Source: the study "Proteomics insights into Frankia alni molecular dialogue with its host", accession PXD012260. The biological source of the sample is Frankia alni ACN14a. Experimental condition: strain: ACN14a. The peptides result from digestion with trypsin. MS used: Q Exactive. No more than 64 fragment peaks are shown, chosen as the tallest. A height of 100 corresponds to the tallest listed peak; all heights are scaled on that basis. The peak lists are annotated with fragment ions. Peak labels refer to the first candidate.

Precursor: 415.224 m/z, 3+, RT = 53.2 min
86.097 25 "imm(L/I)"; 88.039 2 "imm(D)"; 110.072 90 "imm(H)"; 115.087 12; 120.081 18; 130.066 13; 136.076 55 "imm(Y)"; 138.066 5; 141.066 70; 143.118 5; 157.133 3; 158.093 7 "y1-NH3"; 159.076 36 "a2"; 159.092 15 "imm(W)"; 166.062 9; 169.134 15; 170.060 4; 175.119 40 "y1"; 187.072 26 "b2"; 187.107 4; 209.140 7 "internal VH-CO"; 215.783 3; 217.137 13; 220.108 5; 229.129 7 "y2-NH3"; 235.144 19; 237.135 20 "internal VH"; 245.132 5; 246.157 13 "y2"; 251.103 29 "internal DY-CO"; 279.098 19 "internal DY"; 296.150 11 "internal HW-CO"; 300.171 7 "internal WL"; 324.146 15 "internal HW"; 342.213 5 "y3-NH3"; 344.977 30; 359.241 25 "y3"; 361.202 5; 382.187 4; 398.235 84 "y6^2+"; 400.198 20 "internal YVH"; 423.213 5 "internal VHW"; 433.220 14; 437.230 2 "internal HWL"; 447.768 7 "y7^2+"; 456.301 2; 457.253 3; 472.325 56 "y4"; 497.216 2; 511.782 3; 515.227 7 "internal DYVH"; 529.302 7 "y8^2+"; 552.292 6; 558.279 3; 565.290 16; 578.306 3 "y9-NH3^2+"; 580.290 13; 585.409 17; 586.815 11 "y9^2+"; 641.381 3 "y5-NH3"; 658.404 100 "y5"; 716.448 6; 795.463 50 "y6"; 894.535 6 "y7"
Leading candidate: ADYVHWLLAR
Confidence: 99%
Formula: C59H86N16O14
Bond coverage: 9 of 9
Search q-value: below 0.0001